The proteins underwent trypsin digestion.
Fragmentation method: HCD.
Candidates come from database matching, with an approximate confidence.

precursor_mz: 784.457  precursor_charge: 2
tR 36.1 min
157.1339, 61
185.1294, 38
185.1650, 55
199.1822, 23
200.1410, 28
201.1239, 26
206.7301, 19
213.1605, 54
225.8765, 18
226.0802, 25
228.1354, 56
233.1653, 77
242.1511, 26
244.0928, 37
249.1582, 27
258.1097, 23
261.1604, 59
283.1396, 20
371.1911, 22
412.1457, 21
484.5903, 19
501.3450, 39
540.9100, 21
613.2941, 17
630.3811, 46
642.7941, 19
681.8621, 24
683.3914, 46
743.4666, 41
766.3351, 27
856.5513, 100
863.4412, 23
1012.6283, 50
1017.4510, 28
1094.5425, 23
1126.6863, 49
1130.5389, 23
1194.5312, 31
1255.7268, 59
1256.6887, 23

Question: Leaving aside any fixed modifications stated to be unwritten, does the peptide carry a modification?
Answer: The answer is no.

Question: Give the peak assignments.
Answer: 501.3450 = y5, 630.3811 = y6 +E, 743.4666 = y7 +L, 856.5513 = y8 +L, 1012.6283 = y10 +GV, 1126.6863 = y11 +N, 1255.7268 = y12 +E, 185.1294 = b2 +AL, 613.2941 = b6, 683.3914 = y13-H2O^2, 157.1339 = a2, 242.1511 = int GAL, 258.1097 = int EGA, 371.1911 = int LQE

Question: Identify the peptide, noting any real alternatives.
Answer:
1) ALQENGVLLEGALLK [99%]

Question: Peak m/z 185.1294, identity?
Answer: Assignment for m/z 185.1294: b2, i.e. the first 2 residues (AL), charge 1+.